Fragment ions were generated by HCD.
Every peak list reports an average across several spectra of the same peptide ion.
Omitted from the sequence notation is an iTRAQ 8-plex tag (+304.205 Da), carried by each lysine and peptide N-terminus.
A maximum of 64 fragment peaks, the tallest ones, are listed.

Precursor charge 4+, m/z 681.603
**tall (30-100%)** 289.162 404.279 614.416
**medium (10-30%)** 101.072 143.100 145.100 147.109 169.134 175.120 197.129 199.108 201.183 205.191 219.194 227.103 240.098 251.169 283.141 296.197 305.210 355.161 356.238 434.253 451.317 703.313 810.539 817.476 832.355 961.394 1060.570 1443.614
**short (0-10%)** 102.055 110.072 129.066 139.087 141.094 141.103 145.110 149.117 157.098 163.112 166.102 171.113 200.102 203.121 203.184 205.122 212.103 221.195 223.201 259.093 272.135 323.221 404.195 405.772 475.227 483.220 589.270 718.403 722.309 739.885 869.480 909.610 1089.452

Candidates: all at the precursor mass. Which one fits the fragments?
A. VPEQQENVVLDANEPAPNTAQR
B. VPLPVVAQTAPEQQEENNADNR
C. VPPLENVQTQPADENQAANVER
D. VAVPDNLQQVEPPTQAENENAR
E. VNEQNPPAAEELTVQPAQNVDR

VPLPVVAQTAPEQQEENNADNR, listed as B. b and y ions matched: 2 for A, 15 for B, 2 for C, 2 for D and 2 for E.

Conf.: very high
Annotation: 175.120: y1 | 289.162: y2 | 404.195: y3 | 475.227: y4 | 589.270: y5 | 703.313: y6 | 832.355: y7 | 961.394: y8 | 1089.452: y9 | 1443.614: y12 | 722.309: y12++ | 404.279: b1 | 614.416: b3 | 810.539: b5 | 909.610: b6 | 272.135: y2-NH3 | 296.197: int(PVV) | 355.161: int(PEQ) | 483.220: int(PEQQ) | 101.072: immonium Q | 102.055: immonium E | 305.210: intact tag